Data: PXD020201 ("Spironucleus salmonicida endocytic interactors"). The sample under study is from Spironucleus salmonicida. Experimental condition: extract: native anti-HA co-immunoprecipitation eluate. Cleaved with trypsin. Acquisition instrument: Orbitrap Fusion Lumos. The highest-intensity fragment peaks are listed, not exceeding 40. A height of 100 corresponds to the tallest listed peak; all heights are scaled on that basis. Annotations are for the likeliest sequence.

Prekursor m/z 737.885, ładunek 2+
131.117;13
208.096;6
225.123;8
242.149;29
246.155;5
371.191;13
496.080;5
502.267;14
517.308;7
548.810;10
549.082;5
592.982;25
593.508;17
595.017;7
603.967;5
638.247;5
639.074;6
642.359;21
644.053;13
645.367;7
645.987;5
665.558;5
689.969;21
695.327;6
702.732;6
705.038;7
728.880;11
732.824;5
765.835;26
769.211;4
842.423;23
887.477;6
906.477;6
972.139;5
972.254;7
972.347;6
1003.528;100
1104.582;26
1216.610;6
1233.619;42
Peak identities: 246.155 = y2 +AR | 517.308 = y5 +SAI | 645.367 = y6 +Q | 906.477 = y8 +NF | 1003.528 = y9 +P | 502.267 = y9++ | 1104.582 = y10 +T | 1233.619 = y11 +E | 242.149 = b2 +LQ | 371.191 = b3 +E | 225.123 = b2-NH3 | 728.880 = p-H2O++
Peptide call: LQETPNFQSAIAR 0.99
Molecular formula: C64H103N19O21 | Calculated mass: 1473.7576 Da | Explained intensity: 49% | Backbone bonds with an ion: 7 of 12 | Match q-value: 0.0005 | Order taken from the database: L1-Q2, N6-F7, S9-I11, A12-R13